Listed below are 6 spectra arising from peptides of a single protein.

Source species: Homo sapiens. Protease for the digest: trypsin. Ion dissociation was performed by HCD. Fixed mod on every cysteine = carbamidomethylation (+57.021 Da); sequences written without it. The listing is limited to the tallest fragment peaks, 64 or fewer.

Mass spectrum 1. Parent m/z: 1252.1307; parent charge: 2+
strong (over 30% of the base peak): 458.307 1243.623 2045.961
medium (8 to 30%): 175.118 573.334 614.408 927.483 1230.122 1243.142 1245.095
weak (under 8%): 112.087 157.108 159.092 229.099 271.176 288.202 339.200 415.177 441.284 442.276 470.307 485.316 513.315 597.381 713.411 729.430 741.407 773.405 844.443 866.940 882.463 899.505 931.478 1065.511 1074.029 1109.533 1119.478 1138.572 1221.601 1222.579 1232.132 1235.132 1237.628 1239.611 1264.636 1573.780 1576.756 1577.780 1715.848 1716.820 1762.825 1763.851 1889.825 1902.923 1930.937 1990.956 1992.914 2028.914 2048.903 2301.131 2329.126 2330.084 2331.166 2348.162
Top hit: RIATAPMWPNTFWSAAEDGLIR
Posterior probability: 0.99
Fragment ions:
112.087 → immonium R-NH3
157.108 → y1-H2O
159.092 → immonium W
175.118 → y1
229.099 → internal-PM
271.176 → y2-NH3
288.202 → y2
415.177 → internal-PMW
441.284 → y4-NH3
442.276 → b4
458.307 → y4
485.316 → a5
513.315 → b5
573.334 → y5
713.411 → a7
741.407 → b7
773.405 → y7
844.443 → y8
927.483 → b8
931.478 → y9
1138.572 → b10
1221.601 → b11-H2O
1239.611 → b11
1243.142 → precursor-H2O++
1243.623 → precursor-NH3++
1264.636 → y11
1576.756 → y14
1762.825 → y15
1902.923 → a17
1930.937 → b17
1990.956 → y17
2028.914 → b18-NH3
2045.961 → b18
2301.131 → a21
2329.126 → b21
2330.084 → y21-NH3

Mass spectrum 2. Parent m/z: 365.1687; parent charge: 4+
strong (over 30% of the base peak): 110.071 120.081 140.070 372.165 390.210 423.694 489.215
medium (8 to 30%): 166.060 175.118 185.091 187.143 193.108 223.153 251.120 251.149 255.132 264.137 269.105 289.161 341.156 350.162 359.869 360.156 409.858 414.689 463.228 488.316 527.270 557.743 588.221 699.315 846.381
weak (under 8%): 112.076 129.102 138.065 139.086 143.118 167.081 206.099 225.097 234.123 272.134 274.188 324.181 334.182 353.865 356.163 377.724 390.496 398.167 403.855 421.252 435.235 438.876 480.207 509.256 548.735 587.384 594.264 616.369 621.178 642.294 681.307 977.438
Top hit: ETIHMFGDHTNR
Posterior probability: 0.99
Fragment ions:
110.071 → immonium H
120.081 → immonium F
175.118 → y1
223.153 → internal-IH-CO
251.149 → internal-IH
255.132 → y4-H2O++
264.137 → y4++
269.105 → internal-HM
272.134 → y2-NH3
289.161 → y2
341.156 → y6-H2O++
350.162 → y6++
372.165 → y9+++
390.210 → y3
409.858 → y10+++
414.689 → y7-H2O++
423.694 → y7++
463.228 → b4-H2O
480.207 → y8-H2O++
489.215 → y8++
509.256 → y4-H2O
527.270 → y4
548.735 → y9-H2O++
557.743 → y9++
594.264 → b5-H2O
642.294 → y5
681.307 → y6-H2O
699.315 → y6
846.381 → y7

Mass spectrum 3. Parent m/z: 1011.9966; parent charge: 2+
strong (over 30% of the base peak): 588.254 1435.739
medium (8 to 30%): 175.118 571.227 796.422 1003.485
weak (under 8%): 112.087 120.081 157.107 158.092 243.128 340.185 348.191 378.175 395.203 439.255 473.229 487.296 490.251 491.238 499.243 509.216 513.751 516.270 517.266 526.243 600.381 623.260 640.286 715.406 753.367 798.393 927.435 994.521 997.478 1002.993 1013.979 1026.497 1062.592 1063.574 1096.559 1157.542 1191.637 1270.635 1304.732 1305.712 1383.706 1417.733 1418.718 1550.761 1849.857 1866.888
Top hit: RMNADPLEVMLLNMGYR
Posterior probability: 0.99
Fragment ions:
112.087 → immonium R-NH3
157.107 → y1-H2O
158.092 → y1-NH3
175.118 → y1
340.185 → internal-PLE
378.175 → y3-NH3
395.203 → y3
439.255 → internal-PLEV
473.229 → b4
499.243 → y8++
509.216 → y4-NH3
513.751 → b9++
526.243 → y4
571.227 → b5-NH3
588.254 → b5
623.260 → y5-NH3
640.286 → y5
753.367 → y6
798.393 → b7
927.435 → b8
1002.993 → precursor-H2O++
1003.485 → precursor-NH3++
1026.497 → b9
1096.559 → y9
1157.542 → b10
1270.635 → b11
1383.706 → b12
1417.733 → y12-H2O
1418.718 → y12-NH3
1435.739 → y12
1550.761 → y13
1849.857 → y16-NH3
1866.888 → y16

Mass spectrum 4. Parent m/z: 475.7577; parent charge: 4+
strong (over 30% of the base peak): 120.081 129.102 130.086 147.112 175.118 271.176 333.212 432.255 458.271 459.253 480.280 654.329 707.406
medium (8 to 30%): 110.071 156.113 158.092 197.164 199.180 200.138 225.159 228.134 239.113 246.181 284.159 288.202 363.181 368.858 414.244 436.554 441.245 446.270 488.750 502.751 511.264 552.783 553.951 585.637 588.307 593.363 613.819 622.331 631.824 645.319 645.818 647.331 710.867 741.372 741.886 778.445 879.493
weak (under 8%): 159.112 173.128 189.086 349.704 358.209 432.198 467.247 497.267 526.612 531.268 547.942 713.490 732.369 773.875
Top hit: KLLSM(ox)HTGHTANIFSVK
Posterior probability: 0.99
Fragment ions:
110.071 → immonium H
120.081 → immonium F
129.102 → y1-H2O
130.086 → y1-NH3
147.112 → y1
200.138 → internal-NI-CO
225.159 → b2-NH3
228.134 → internal-NI
239.113 → internal-HT
246.181 → y2
333.212 → y3
436.554 → b12+++
480.280 → y4
502.751 → b9-NH3++
511.264 → b9++
552.783 → b10-H2O++
588.307 → b11-H2O++
593.363 → y5
645.319 → b12-H2O++
645.818 → b12-NH3++
647.331 → y12-H2O++
654.329 → b12++
707.406 → y6
710.867 → b13++
778.445 → y7
879.493 → y8

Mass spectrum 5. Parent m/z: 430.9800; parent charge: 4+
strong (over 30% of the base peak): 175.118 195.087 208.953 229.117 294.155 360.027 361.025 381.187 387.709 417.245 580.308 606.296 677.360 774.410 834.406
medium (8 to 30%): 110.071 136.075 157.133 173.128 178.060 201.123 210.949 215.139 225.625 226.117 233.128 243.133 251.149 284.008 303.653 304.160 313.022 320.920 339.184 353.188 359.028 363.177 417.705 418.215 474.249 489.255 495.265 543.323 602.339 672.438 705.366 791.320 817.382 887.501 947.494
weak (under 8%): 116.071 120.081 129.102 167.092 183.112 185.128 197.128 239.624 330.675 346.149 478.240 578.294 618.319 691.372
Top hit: GHVSPQVELPPYLER
Posterior probability: 0.99
Fragment ions:
110.071 → immonium H
136.075 → immonium Y
167.092 → a2
175.118 → y1
195.087 → b2
201.123 → internal-VE-CO
215.139 → internal-EL-CO
226.117 → internal-PQ
229.117 → internal-VE
239.624 → b5++
243.133 → internal-EL
294.155 → b3
303.653 → b6++
304.160 → y2
339.184 → y5++
353.188 → b7++
363.177 → b4-H2O
381.187 → b4
387.709 → y6++
417.245 → y3
417.705 → b8++
474.249 → b9++
478.240 → b5
580.308 → y4
606.296 → b6
677.360 → y5
705.366 → b7
774.410 → y6
817.382 → b8-NH3
834.406 → b8
887.501 → y7
947.494 → b9

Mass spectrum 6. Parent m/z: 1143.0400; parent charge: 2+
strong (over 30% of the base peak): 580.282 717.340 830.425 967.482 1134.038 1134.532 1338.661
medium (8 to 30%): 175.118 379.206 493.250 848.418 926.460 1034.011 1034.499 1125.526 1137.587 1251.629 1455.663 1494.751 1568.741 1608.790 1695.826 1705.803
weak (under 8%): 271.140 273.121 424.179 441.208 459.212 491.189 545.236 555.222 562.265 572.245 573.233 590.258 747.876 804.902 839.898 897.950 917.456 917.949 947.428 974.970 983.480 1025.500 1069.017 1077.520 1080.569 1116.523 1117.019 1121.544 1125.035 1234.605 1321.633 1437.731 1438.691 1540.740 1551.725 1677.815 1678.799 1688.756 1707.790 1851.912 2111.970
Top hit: MSTNGVSNGVSNGLHLHSNGFR
Posterior probability: 0.99
Fragment ions:
175.118 → y1
271.140 → internal-NGV
379.206 → y3
491.189 → b5
493.250 → y4
562.265 → a6
572.245 → b6-H2O
573.233 → b6-NH3
580.282 → y5
590.258 → b6
717.340 → y6
747.876 → y14++
804.902 → y15++
830.425 → y7
839.898 → y16-NH3++
848.418 → y16++
897.950 → y17++
917.456 → y18-H2O++
917.949 → y18-NH3++
926.460 → y18++
947.428 → b10
967.482 → y8
974.970 → y19-NH3++
983.480 → y19++
1025.500 → y20-NH3++
1034.011 → y20++
1069.017 → y21-NH3++
1077.520 → y21++
1080.569 → y9
1134.038 → precursor-H2O++
1134.532 → precursor-NH3++
1137.587 → y10
1234.605 → y11-NH3
1251.629 → y11
1321.633 → y12-NH3
1338.661 → y12
1437.731 → y13
1455.663 → b15
1494.751 → y14
1540.740 → a16
1551.725 → b16-NH3
1568.741 → b16
1608.790 → y15
1677.815 → y16-H2O
1678.799 → y16-NH3
1695.826 → y16
1705.803 → b17
1851.912 → y18

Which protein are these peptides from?
WD and tetratricopeptide repeats protein 1 (WDTC1, Q8N5D0).

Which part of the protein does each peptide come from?
KLLSMHTGHTANIFSVK (81-97), ETIHMFGDHTNR (125-136), RIATAPMWPNTFWSAAEDGLIR (139-160), MSTNGVSNGVSNGLHLHSNGFR (323-344), GHVSPQVELPPYLER (350-364), RMNADPLEVMLLNMGYR (634-650).

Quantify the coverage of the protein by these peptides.
Coverage = 105/677 residues = 16%.